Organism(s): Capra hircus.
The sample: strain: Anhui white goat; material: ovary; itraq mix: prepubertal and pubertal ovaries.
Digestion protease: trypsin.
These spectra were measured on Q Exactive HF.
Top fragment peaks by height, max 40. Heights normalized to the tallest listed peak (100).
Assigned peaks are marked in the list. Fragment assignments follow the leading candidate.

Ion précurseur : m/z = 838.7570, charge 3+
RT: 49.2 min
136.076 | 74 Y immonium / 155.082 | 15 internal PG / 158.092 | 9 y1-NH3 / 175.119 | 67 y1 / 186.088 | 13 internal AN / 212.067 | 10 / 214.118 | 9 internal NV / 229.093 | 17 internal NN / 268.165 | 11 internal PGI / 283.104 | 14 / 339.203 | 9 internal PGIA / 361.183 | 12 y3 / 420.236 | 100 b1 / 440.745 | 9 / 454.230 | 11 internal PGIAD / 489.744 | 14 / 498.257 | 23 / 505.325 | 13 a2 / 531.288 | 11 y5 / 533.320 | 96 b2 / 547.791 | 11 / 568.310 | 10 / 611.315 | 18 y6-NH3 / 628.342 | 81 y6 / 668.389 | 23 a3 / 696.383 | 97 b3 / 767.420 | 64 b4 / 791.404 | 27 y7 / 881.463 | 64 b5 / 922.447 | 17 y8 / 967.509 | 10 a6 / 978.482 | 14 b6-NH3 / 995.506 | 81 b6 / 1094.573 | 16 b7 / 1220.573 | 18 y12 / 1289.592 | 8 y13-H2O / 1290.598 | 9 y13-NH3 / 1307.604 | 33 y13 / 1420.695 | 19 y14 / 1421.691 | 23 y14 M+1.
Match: [iTRAQ8plex]-DLYANNVLSGGTT[Dehydrated]MYPGIADR
Assignment confidence: low
Lower-ranked matches: [iTRAQ8plex]-DLYANNVLSGGT[Dehydrated]TMYPGIADR, low